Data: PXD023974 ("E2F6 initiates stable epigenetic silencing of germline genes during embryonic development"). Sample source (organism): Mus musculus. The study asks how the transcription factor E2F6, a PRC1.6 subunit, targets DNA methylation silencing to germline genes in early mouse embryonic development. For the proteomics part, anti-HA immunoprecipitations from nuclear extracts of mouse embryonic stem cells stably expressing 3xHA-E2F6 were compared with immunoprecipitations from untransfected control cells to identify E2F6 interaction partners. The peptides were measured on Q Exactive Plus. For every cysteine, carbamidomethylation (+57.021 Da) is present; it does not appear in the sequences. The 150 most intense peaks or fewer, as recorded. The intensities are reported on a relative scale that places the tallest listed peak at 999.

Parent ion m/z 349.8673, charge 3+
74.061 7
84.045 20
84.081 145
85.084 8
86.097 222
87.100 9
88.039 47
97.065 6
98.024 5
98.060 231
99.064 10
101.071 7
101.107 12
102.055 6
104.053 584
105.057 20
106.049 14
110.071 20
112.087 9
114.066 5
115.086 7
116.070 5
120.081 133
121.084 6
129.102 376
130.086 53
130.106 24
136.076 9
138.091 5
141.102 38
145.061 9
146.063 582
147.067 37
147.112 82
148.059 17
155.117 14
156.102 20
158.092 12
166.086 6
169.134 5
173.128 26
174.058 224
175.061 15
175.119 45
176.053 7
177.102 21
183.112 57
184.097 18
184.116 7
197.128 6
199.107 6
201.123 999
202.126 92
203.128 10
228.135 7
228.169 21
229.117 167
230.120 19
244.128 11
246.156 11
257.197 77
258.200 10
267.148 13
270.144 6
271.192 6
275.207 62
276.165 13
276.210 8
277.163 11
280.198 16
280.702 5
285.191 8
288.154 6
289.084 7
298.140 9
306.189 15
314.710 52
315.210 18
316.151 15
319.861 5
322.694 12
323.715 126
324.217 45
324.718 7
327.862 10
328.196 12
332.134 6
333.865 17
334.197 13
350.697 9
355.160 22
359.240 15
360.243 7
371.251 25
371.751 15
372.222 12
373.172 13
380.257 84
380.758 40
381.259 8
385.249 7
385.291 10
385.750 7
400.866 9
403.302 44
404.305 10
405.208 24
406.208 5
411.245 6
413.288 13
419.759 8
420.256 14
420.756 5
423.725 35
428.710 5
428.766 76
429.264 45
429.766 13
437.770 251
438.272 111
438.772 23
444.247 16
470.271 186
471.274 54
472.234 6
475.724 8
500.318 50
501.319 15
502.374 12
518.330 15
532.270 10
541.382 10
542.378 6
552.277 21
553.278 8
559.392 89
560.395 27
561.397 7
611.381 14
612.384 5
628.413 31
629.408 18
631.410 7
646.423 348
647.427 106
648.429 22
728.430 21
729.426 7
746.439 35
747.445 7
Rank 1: [Acetyl]-MDLSGVKKK
Match probability: 0.99
Alternatives: none
PTMs: acetylation on the N-terminus
Matched intensity: 79%
Backbone bonds with an ion: 8 of 8
Observed mass: 1046.580 Da
Fragment annotation:
74.061 y1^2
84.081 immonium K-NH3
85.084 immonium K-NH3 iso1
86.097 immonium L/I
87.100 immonium L/I iso1
88.039 immonium D
101.107 immonium K
104.053 immonium M
105.057 immonium M iso1
129.102 y1-H2O
130.086 y1-NH3
130.106 y1-H2O iso1
145.061 int. SG
146.063 a1
147.067 a1 iso1
147.112 y1
173.128 int. LS-CO
174.058 b1
175.061 b1 iso1
183.112 int. LS-H2O
184.116 int. LS-H2O iso1
201.123 int. LS
202.126 int. LS iso1
203.128 int. LS iso2
228.169 int. VK
229.117 int. DL
230.120 int. DL iso1
244.128 int. SGV
257.197 y2-H2O
258.200 y2-H2O iso1
275.207 y2
276.210 y2 iso1
280.198 y5^2
280.702 y5^2 iso1
285.191 int. GVK
289.084 b2
298.140 int. DLS-H2O
314.710 y6-H2O^2
315.210 y6-H2O^2 iso1
316.151 int. DLS
323.715 y6^2
324.217 y6^2 iso1
324.718 y6^2 iso2
371.251 y7-H2O^2
371.751 y7-H2O^2 iso1
372.222 int. SGVK
373.172 int. DLSG
380.257 y7^2
380.758 y7^2 iso1
381.259 y7^2 iso2
385.291 y3-H2O
403.302 y3
404.305 y3 iso1
413.288 int. GVKK
428.766 y8-H2O^2
429.264 y8-H2O^2 iso1
429.766 y8-H2O^2 iso2
437.770 y8^2
438.272 y8^2 iso1
438.772 y8^2 iso2
502.374 y4
559.392 y5
560.395 y5 iso1
561.397 y5 iso2
628.413 y6-H2O
629.408 y6-H2O iso1
646.423 y6
647.427 y6 iso1
648.429 y6 iso2